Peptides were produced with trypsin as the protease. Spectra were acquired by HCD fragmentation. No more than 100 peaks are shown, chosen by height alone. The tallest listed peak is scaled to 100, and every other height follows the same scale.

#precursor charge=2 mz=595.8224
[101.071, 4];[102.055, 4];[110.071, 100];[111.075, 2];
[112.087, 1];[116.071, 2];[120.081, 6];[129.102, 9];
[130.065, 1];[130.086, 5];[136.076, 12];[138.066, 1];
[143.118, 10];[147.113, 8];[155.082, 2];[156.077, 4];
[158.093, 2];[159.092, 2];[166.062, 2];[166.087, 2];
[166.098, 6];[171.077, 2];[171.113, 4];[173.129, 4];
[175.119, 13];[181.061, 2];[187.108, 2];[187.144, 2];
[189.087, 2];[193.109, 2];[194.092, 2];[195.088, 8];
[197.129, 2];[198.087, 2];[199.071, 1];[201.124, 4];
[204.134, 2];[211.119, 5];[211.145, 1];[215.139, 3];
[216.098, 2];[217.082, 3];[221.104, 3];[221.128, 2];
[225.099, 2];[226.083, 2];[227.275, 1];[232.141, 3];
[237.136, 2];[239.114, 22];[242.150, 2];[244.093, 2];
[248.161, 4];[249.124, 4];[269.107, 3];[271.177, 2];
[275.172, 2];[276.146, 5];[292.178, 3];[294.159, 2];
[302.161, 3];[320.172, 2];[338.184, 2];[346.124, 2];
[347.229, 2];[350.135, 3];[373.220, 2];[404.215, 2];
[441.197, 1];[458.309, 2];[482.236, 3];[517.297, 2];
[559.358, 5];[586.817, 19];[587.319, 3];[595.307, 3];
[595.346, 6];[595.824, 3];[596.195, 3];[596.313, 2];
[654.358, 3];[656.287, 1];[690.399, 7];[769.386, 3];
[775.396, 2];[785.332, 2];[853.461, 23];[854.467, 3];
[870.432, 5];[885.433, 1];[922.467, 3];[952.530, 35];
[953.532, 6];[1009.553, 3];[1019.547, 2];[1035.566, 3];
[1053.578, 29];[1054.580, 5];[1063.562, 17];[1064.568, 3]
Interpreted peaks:
mz,ion
110.07,H immonium
111.08,H immonium isotope
112.09,R-NH3 immonium
136.08,Y immonium
143.12,int. GL-CO
158.09,y1-NH3
171.11,int. GL
173.13,int. TV-CO
175.12,y1
201.12,int. TV
211.12,a2
221.10,b2-H2O
239.11,b2
271.18,y2-NH3
320.17,b3-H2O
338.18,b3
458.31,y4
559.36,y5
586.82,parent-H2O++
587.32,parent-H2O++ isotope
595.82,parent++
690.40,y6
853.46,y7
854.47,y7 isotope
885.43,b8-H2O
952.53,y8
953.53,y8 isotope
1035.57,y9-H2O
1053.58,y9
1054.58,y9 isotope
Peptide call: HTVYMTGLIR
Reliability: 99%
Elemental formula: C53H87N15O14S | Calculated mass: 1189.6278 Da | Precursor error: +2.1 ppm | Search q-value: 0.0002 | Order taken from the database: G7-I9